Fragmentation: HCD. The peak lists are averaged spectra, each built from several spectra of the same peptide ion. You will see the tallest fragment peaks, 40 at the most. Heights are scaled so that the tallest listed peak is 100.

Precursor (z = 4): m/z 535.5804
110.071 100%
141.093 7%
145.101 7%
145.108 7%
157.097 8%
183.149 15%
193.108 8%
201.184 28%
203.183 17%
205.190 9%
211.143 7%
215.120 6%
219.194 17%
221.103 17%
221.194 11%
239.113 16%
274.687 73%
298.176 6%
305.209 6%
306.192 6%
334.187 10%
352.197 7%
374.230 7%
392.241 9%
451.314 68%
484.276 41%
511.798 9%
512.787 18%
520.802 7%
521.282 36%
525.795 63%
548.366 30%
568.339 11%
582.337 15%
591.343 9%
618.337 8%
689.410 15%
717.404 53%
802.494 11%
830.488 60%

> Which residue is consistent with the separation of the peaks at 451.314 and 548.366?
The gap amounts to 97.052; the matching residue is proline (P) at residue mass 97.053.

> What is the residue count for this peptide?
14 residues in total.

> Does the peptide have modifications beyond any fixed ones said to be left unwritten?
Yes, report an iTRAQ 8-plex tag on the N-terminus and an iTRAQ 8-plex tag on K14.

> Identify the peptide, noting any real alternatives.
[+304.2054]-SEPVIHTLLPLSPK[+304.2054] (prob. 99%)

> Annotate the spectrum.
{"H immonium": 110.07, "internal LP-CO": 183.15, "internal LP": 211.14, "internal HT-H2O": 221.10, "internal HT": 239.11, "y2(2+)": 274.69, "internal PLS": 298.18, "cleaved tag": 305.21, "internal IHT-H2O": 334.19, "internal IHT": 352.20, "b1": 392.24, "y1": 451.31, "b6(2+)": 484.28, "b2": 521.28, "b7-H2O(2+)": 525.80, "y2": 548.37, "b8-H2O(2+)": 582.34, "b8(2+)": 591.34, "b3": 618.34, "a4": 689.41, "b4": 717.40, "a5": 802.49, "b5": 830.49}

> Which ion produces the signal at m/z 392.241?
For m/z 392.241, the assignment is b1: the first residue (S), charge 1+.

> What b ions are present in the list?
b1, b2, b3, b4, b5, b6 and b8.

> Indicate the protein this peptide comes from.
ATP synthase gamma chain 1, chloroplastic (ATPC1, Q01908), residues 232 to 245.

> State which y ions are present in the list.
y1 and y2.